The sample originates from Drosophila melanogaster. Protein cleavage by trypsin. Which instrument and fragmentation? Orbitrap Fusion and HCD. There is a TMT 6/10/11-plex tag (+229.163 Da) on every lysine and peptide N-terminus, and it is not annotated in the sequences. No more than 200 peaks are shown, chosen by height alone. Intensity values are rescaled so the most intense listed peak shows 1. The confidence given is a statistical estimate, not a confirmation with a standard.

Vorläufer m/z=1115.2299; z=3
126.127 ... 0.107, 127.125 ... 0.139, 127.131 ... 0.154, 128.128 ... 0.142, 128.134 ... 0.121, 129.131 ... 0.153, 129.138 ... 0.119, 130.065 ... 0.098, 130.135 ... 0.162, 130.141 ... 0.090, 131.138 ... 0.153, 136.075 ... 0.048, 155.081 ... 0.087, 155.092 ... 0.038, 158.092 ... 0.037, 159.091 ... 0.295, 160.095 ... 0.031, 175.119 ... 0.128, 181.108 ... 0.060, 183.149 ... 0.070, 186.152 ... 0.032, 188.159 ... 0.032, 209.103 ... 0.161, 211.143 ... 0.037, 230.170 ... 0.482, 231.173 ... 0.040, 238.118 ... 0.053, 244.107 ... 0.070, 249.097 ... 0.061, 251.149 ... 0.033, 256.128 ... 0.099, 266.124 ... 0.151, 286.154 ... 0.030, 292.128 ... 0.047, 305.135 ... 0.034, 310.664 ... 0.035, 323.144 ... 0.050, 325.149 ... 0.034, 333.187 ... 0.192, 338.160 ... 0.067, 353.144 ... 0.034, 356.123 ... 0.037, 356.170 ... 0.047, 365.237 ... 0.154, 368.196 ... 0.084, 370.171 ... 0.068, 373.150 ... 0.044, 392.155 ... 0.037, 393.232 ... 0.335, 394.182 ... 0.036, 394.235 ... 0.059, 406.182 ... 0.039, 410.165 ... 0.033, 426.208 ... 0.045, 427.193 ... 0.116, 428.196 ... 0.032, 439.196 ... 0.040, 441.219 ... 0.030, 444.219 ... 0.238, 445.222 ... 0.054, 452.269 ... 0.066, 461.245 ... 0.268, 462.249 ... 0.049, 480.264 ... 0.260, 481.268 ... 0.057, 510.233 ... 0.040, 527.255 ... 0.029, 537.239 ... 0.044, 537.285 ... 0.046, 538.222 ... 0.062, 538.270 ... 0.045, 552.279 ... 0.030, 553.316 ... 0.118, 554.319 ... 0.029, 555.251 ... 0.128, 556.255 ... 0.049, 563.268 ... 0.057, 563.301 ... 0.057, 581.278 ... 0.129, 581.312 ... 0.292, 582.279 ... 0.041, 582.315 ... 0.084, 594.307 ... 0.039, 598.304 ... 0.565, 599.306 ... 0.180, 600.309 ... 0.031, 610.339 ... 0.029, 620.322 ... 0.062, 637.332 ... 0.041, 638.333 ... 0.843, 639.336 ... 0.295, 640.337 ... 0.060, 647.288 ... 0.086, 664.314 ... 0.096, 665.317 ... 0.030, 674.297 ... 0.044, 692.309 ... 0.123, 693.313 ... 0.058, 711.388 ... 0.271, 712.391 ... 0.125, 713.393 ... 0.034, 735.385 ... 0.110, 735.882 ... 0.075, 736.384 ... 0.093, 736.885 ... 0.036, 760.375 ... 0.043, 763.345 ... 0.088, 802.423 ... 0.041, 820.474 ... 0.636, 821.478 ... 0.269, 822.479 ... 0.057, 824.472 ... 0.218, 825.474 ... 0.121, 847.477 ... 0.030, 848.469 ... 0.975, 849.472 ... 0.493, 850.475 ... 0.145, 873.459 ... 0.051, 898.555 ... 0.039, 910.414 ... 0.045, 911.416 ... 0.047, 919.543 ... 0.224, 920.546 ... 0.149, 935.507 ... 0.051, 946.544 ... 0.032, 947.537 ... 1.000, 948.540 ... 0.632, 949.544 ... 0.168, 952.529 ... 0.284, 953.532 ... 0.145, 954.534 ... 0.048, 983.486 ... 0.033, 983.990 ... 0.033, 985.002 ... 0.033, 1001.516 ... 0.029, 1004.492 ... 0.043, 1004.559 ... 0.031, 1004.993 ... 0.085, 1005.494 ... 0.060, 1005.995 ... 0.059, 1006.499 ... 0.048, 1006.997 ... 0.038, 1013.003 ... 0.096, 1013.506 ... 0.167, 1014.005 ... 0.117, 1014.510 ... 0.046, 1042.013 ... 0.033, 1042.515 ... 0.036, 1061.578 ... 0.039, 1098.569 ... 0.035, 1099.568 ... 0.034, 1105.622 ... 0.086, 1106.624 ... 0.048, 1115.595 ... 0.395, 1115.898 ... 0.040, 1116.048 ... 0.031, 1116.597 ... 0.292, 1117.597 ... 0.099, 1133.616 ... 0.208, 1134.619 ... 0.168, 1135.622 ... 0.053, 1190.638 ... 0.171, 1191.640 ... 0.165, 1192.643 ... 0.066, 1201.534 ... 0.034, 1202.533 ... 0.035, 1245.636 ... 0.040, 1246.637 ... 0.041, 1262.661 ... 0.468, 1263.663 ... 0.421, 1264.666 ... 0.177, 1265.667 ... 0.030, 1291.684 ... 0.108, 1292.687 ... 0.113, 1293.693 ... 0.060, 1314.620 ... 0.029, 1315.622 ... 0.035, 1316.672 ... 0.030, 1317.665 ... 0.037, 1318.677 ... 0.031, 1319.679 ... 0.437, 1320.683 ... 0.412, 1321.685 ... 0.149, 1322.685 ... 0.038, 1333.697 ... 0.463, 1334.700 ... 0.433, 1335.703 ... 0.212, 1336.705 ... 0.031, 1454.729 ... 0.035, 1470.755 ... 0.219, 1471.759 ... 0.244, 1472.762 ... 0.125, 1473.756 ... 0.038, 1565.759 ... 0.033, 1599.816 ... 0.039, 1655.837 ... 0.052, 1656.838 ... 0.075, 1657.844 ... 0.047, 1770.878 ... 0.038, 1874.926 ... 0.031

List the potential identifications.
1. YSTGPIVWGEPGTNGQHAFYQLIHQGTR (confidence 0.99)

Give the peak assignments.
y1 175.119
y3 333.187
y4 461.245
y5 598.304
y6 711.388
y7 824.472
y8 952.529
y10 1262.661
y11 1333.697
y12 1470.755
y14 1655.837
y18++ 1013.003
b1 393.232
b2 480.264
b3 581.312
b4 638.333
b5 735.385
b6 848.469
b7 947.537
b8 1133.616
b9 1190.638
b10 1319.679
y1-NH3 158.092
y4-NH3 444.219
y5-NH3 581.278
y8-NH3 935.507
y9-NH3 1098.569
y10-NH3 1245.636
y11-NH3 1316.672
y18-NH3++ 1004.492
b3-H2O 563.301
b4-H2O 620.322
a1 365.237
a2 452.269
a3 553.316
a4 610.339
a6 820.474
a7 919.543
a8 1105.622
a10 1291.684
internal GP 155.081
internal HA-CO 181.108
internal PI-CO 183.149
internal HA 209.103
internal PI 211.143
internal TGP-H2O 238.118
internal WG 244.107
internal IH 251.149
internal TGP 256.128
internal QH 266.124
internal VW 286.154
internal YQ 292.128
internal GQH 323.144
internal HAF 356.170
internal PGTN 370.171
internal WGE 373.150
internal GQHA 394.182
internal PGTNG 427.193
internal FYQ 439.196
internal AFYQ 510.233
internal FYQL 552.279
internal PGTNGQ 555.251
imm Y 136.075
imm W 159.091
intact tag 230.170
tag reporter 126.127
tag reporter 127.125
tag reporter 127.131
tag reporter 128.128
tag reporter 128.134
tag reporter 129.131
tag reporter 129.138
tag reporter 130.135
tag reporter 130.141
tag reporter 131.138
imm W iso1 160.095
intact tag iso1 231.173
b1 iso1 394.235
internal PGTNG iso1 428.196
y4-NH3 iso1 445.222
y4 iso1 462.249
b2 iso1 481.268
a3 iso1 554.319
internal PGTNGQ iso1 556.255
y5-NH3 iso1 582.279
b3 iso1 582.315
y5 iso1 599.306
y5 iso2 600.309
b4 iso1 639.336
b4 iso2 640.337
y6 iso1 712.391
y6 iso2 713.393
b5 iso1 736.384
a6 iso1 821.478
a6 iso2 822.479
y7 iso1 825.474
b6 iso1 849.472
b6 iso2 850.475
a7 iso1 920.546
b7 iso1 948.540
b7 iso2 949.544
y8 iso1 953.532
y8 iso2 954.534
y18-NH3++ iso1 1004.993
y18-NH3++ iso2 1005.494
y18-NH3++ iso3 1005.995
y18++ iso1 1013.506
y18++ iso2 1014.005
y18++ iso3 1014.510
y9-NH3 iso1 1099.568
a8 iso1 1106.624
b8 iso1 1134.619
b8 iso2 1135.622
b9 iso1 1191.640
b9 iso2 1192.643
y10-NH3 iso1 1246.637
y10 iso1 1263.663
y10 iso2 1264.666
y10 iso3 1265.667
a10 iso1 1292.687
a10 iso2 1293.693
y11-NH3 iso1 1317.665
y11-NH3 iso2 1318.677
b10 iso1 1320.683
b10 iso2 1321.685
b10 iso3 1322.685
y11 iso1 1334.700
y11 iso2 1335.703
y11 iso3 1336.705
y12 iso1 1471.759
y12 iso2 1472.762
y12 iso3 1473.756
y14 iso1 1656.838
y14 iso2 1657.844

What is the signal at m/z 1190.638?
m/z 1190.638 = b9; the first 9 residues (YSTGPIVWG), charge 1+.

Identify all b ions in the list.
b1, b2, b3, b4, b5, b6, b7, b8, b9 and b10.